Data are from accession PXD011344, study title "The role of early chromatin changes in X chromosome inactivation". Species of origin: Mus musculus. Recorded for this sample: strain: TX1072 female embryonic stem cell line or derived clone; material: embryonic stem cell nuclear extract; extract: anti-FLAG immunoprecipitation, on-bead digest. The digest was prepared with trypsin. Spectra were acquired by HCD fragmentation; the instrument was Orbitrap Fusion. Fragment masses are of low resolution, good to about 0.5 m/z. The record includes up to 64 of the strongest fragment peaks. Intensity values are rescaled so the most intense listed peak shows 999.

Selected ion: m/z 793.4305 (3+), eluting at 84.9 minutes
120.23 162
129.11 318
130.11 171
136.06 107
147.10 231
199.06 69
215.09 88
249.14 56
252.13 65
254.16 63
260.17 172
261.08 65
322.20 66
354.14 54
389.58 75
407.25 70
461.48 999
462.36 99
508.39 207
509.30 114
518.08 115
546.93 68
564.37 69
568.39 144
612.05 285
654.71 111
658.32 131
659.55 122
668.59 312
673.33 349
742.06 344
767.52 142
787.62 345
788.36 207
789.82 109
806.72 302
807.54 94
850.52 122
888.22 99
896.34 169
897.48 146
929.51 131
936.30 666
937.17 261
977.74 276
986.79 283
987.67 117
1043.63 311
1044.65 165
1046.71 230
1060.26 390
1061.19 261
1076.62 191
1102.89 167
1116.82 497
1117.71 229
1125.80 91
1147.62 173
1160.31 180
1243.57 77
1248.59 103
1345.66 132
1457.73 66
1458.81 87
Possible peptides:
- RPRPLSVDLTSIFESGDTFLK (99%)
PTMs: none
Theoretical neutral mass: 2377.2642 Da
Precursor error: +2.3 ppm
Intensity explained: 62%
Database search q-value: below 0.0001
From protein: RIKEN cDNA 2900026A02 gene (2900026A02Rik, A0A1B0GR85)
Position in protein: 283-303
Organism: Mus musculus
Neutral mass: 2377.270 Da
Order taken from the database: R1-P2, R3-S6, V7-D8, S15-D17
Peak labels: 147.10 is y1 | 260.17 is y2 | 407.25 is y3 | 508.39 is y4 | 767.52 is y7 | 896.34 is y8 | 1043.63 is y9 | 1243.57 is y11 | 673.33 is y12++ | 1457.73 is y13 | 254.16 is b2 | 354.14 is b6++ | 461.48 is b8++ | 518.08 is b9++ | 568.39 is b10++ | 612.05 is b11++ | 668.59 is b12++ | 742.06 is b13++ | 936.30 is b17++ | 986.79 is b18++ | 658.32 is b18+++ | 1060.26 is b19++ | 1116.82 is b20++ | 1102.89 is y20-H2O++ | 977.74 is b18-H2O++ | 129.11 is a1 or y1-H2O | 806.72 is b14++ or b7 | 120.23 is imm. F | 1044.65 is y9 M+1